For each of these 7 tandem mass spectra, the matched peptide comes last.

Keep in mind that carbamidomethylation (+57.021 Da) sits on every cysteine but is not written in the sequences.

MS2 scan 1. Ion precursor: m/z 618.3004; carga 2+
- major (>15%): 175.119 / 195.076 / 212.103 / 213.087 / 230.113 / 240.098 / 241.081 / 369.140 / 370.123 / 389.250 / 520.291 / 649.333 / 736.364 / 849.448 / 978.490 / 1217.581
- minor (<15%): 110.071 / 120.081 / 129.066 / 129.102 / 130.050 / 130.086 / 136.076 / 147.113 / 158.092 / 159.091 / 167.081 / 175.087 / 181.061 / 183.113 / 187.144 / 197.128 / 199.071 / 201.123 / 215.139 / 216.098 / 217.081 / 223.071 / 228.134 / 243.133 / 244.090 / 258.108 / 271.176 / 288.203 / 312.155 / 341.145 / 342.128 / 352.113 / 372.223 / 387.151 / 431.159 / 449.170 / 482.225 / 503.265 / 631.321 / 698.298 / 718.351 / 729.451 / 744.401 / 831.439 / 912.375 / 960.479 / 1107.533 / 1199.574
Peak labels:
736.364 → y6
978.490 → y8
241.081 → b2-NH3
175.119 → y1
849.448 → y7
240.098 → b2-H2O
520.291 → y4
649.333 → y5
370.123 → b3-NH3
369.140 → b3-H2O
230.113 → a2
389.250 → y3
258.108 → b2
215.139 → int(TI)
960.479 → y8-H2O
288.203 → y2
1107.533 → y9
387.151 → b3
201.123 → int(LS)
197.128 → int(TI-H2O)
718.351 → y6-H2O
271.176 → y2-NH3
217.081 → int(SE)
482.225 → b4-H2O
372.223 → y3-NH3
199.071 → int(SE-H2O)
158.092 → y1-NH3
183.113 → int(LS-H2O)
187.144 → int(TI-CO)
243.133 → int(EL)
698.298 → b6-H2O
831.439 → y7-H2O
631.321 → y5-H2O
503.265 → y4-NH3
449.170 → int(SEMT)
Candidate sequences:
#1 QEELSEMTIR - 99%
Cleavages seen: 9 of 9
Order taken from the database: none

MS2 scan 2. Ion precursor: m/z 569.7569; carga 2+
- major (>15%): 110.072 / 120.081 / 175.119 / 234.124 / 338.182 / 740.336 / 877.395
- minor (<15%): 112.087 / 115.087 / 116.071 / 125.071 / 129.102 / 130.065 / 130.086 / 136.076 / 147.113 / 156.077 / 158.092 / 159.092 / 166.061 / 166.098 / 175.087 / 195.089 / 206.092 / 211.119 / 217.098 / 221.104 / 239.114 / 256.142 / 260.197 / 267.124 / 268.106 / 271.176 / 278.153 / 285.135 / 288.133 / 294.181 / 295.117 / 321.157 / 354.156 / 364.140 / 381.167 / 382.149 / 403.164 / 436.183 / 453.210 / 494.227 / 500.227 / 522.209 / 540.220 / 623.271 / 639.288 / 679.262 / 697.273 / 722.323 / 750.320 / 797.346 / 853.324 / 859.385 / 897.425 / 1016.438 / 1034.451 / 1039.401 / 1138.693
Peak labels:
338.182 → y2
110.072 → H immonium
740.336 → y5
175.119 → y1
120.081 → F immonium
234.124 → a2
877.395 → y6
859.385 → y6-H2O
136.076 → Y immonium
239.114 → int(HT)
381.167 → b3-H2O
639.288 → y4
285.135 → int(FH)
321.157 → y2-NH3
158.092 → y1-NH3
540.220 → int(HTWD)
159.092 → W immonium
453.210 → y3
382.149 → b3-NH3
403.164 → int(TWD)
112.087 → R-NH3 immonium
436.183 → y3-NH3
500.227 → b4
288.133 → int(TW)
722.323 → y5-H2O
211.119 → int(HT-CO)
221.104 → int(HT-H2O)
Candidate sequences:
#1 NFHTWDYR - 99%
Cleavages seen: 6 of 7
Order taken from the database: N1-F2

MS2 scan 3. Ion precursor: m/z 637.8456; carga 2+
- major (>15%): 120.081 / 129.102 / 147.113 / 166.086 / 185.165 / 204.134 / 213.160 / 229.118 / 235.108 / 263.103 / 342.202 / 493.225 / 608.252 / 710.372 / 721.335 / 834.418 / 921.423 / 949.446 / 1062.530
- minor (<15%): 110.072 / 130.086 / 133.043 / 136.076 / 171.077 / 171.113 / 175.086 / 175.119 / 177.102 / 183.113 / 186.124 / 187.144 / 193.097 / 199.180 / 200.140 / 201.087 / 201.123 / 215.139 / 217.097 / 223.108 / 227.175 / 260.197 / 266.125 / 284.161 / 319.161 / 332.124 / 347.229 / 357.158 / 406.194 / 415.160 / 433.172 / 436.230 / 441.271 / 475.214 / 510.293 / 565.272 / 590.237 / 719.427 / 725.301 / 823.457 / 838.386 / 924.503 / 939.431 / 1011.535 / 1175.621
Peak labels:
185.165 → a2
213.160 → b2
721.335 → y7
493.225 → y5
1062.530 → y10
949.446 → y9
608.252 → y6
342.202 → int(LLD)
204.134 → y2
834.418 → y8
229.118 → int(LD)
129.102 → y1-H2O
147.113 → y1
406.194 → y4
201.123 → int(LD-CO)
319.161 → y3
199.180 → int(LL-CO)
441.271 → b4
227.175 → int(LL)
130.086 → y1-NH3
475.214 → y5-H2O
186.124 → y2-H2O
1175.621 → y11
590.237 → y6-H2O
Candidate sequences:
#1 VLLDILDSSDGK - 99%
Cleavages seen: 11 of 11
Order taken from the database: none

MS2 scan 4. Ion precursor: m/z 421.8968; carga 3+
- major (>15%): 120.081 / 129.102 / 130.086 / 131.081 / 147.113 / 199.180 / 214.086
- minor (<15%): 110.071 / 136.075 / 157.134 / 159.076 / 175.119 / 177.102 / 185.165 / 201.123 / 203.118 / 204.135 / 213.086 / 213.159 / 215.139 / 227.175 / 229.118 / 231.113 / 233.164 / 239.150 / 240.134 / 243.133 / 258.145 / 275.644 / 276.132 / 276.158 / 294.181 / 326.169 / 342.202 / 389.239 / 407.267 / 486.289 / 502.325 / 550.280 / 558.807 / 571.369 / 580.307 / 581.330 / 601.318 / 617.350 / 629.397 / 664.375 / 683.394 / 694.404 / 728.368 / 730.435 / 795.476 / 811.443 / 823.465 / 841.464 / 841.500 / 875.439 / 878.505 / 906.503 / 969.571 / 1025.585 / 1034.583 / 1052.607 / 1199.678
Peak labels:
120.081 → F immonium
129.102 → y1-H2O
147.113 → y1
130.086 → y1-NH3
811.443 → b7-CH4SO
258.145 → y2-H2O
389.239 → y3
1052.607 → y9-CH4SO
276.158 → y2
969.571 → y8
601.318 → y5
875.439 → b7
550.280 → b4
275.644 → b4++
558.807 → y9++
326.169 → int(IPD)
231.113 → b2-CH4SO
Candidate sequences:
#1 FM[Oxidation]VRIPDLEK - 99%
Cleavages seen: 7 of 9
Order taken from the database: V3-R4, P6-D7

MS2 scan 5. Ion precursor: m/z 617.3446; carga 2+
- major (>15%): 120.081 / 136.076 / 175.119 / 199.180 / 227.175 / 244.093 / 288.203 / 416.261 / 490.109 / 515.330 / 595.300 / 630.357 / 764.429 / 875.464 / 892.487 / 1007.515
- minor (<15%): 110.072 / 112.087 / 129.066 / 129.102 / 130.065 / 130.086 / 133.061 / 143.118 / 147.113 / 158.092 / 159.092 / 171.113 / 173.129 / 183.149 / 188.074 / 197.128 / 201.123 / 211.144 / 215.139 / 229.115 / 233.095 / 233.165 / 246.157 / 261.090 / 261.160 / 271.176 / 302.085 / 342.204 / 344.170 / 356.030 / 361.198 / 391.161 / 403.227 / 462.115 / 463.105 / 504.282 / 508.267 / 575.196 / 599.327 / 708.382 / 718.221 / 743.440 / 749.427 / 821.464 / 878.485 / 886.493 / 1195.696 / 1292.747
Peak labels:
288.203 → y2
199.180 → a2
1007.515 → y8
175.119 → y1
120.081 → F immonium
764.429 → y6
892.487 → y7
227.175 → b2
244.093 → int(DQ)
875.464 → y7-NH3
215.139 → int(LT)
504.282 → y4
391.161 → int(DQF)
158.092 → y1-NH3
112.087 → R-NH3 immonium
342.204 → b3
261.160 → int(FL)
233.165 → int(FL-CO)
197.128 → int(LT-H2O)
403.227 → y3
271.176 → y2-NH3
Candidate sequences:
#1 LIDQFLTDLR - 99%
Cleavages seen: 7 of 9
Order taken from the database: F5-L6

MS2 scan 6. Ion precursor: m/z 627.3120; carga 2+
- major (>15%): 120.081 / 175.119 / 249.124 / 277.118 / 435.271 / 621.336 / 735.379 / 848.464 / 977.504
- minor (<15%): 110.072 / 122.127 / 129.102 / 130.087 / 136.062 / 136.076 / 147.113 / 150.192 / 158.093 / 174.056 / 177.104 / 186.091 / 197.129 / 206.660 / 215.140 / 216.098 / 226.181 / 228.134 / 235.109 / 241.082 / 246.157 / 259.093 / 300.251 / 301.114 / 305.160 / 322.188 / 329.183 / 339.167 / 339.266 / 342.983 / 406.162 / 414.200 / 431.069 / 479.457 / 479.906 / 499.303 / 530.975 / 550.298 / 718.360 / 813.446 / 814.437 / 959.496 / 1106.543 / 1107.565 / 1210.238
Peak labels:
120.081 → F immonium
249.124 → a2
277.118 → b2
977.504 → y8
735.379 → y6
435.271 → y3
175.119 → y1
848.464 → y7
621.336 → y5
406.162 → b3
550.298 → y4
322.188 → y2
305.160 → y2-NH3
1106.543 → y9
959.496 → y8-H2O
259.093 → int(EE)
241.082 → int(EE-H2O)
158.093 → y1-NH3
228.134 → int(LN)
301.114 → int(NAD)
414.200 → int(LNAD)
Candidate sequences:
#1 FEELNADLFR - 99%
Cleavages seen: 9 of 9
Order taken from the database: none

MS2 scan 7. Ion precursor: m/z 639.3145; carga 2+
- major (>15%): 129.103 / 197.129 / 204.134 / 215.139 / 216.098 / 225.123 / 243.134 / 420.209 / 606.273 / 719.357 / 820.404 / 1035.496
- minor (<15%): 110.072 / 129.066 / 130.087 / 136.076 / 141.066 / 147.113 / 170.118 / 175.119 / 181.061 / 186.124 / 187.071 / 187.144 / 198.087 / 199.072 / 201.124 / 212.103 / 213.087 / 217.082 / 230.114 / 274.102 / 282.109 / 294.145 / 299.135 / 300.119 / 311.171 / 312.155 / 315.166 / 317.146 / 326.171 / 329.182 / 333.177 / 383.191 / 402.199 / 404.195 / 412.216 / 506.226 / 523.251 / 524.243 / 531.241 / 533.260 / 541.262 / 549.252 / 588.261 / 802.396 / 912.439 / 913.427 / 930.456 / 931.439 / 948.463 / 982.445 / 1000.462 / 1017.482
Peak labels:
215.139 → a2
606.273 → y6
820.404 → y8
420.209 → y4
204.134 → y2
719.357 → y7
1035.496 → y10
216.098 → int(SQ)
225.123 → b2-H2O
129.103 → y1-H2O
243.134 → b2
312.155 → b3-H2O
931.439 → y9-NH3
299.135 → int(SQT-H2O)
147.113 → y1
315.166 → y3-H2O
198.087 → int(SQ-H2O)
333.177 → y3
317.146 → int(SQT)
549.252 → y5
186.124 → y2-H2O
1017.482 → y10-H2O
311.171 → int(LSQ-H2O)
930.456 → y9-H2O
187.071 → int(GE)
217.082 → int(ES)
199.072 → int(ES-H2O)
541.262 → b5-H2O
201.124 → int(LS)
802.396 → y8-H2O
130.087 → y1-NH3
212.103 → int(QT-H2O)
274.102 → int(GES)
588.261 → y6-H2O
329.182 → int(LSQ)
948.463 → y9
402.199 → y4-H2O
531.241 → y5-H2O
230.114 → int(QT)
Candidate sequences:
#1 ELSQTLGESEGK - 99%
Cleavages seen: 10 of 11
Order taken from the database: E1-L2

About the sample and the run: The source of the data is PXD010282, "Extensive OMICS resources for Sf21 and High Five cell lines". Organisms in this study: Spodoptera frugiperda and Trichoplusia ni. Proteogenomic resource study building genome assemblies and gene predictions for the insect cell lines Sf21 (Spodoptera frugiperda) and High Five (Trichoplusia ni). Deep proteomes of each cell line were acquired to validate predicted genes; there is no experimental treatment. Proteolytic enzyme: trypsin. Peaks come from MaxQuant's processed lists, in which most multiply charged fragments are given as 1+.